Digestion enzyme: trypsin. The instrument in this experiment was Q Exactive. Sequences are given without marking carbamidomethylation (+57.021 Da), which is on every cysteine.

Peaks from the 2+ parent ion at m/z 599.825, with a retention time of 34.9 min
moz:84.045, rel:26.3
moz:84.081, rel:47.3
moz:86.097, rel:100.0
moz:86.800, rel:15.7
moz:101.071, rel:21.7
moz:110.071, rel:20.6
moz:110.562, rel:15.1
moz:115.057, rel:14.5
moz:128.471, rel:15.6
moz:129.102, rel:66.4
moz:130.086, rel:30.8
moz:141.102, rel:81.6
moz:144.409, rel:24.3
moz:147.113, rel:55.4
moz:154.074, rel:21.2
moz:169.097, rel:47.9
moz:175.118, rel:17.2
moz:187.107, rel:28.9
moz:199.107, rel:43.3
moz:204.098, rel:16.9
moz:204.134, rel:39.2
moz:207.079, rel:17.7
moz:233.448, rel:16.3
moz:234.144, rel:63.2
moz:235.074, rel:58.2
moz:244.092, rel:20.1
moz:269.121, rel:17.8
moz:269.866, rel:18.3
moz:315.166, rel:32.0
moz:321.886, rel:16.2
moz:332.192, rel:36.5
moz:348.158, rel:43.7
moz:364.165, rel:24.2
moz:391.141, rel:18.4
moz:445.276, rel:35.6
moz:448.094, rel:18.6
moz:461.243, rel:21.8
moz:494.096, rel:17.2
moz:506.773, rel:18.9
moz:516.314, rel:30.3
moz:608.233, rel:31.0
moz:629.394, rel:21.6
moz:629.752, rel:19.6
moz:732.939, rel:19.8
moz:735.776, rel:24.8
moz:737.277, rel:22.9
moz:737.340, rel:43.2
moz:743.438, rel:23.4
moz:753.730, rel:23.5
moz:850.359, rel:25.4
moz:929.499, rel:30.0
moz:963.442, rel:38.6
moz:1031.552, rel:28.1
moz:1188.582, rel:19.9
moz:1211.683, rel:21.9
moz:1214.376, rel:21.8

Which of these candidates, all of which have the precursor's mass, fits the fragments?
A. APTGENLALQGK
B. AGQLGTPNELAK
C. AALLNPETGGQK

Candidate A, APTGENLALQGK. b and y ions that find a matching peak: 9 for A, 1 for B and 2 for C.

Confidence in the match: very high, 99%
Assigned peaks: 86.10 = L/I immonium, 141.10 = a2, 129.10 = y1-H2O, 147.11 = y1, 169.10 = b2, 84.08 = K-NH3 immonium, 737.34 = b8-NH3, 204.13 = y2, 332.19 = y3, 445.28 = y4, 315.17 = y3-NH3, 130.09 = y1-NH3, 516.31 = y5, 929.50 = y9, 187.11 = y2-NH3, 84.05 = E-H2O immonium, 743.44 = y7, 101.07 = Q immonium, 629.39 = y6, 506.77 = y10-H2O++